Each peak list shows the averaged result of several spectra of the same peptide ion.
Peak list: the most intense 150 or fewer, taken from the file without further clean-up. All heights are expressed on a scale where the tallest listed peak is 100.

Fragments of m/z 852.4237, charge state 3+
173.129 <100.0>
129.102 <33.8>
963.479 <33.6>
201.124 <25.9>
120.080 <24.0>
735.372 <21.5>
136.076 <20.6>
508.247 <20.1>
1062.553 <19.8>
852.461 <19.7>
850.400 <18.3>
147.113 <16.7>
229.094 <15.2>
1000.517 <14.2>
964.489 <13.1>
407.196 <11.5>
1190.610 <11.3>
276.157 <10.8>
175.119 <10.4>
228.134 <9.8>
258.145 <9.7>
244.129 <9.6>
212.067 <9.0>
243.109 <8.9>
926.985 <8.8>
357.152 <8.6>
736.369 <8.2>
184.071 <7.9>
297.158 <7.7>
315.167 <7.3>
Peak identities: 963.479 y8, 735.372 y6, 136.076 Imm-Y, 1062.553 y9, 850.400 y7, 964.489 y8 13C, 1190.610 y10, 244.129 y2, 736.369 y6 13C
Peptide matches:
1. TSRKEDWYIWQVIDQYSIPQ (confidence 90%)
Chemical formula: C118H171N29O35
Monoisotopic mass: 2554.2492 Da
Matched intensity: 29%
Backbone bonds with an ion: 6 of 19
Source protein: Collagen alpha-1(XXII) chain (COL22A1, Q8NFW1)
Location: 304-323
Order not shown by the fragments: T1-W10, Q15-I18, P19-Q20

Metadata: The sample derives from Homo sapiens. Precursors were fragmented using HCD.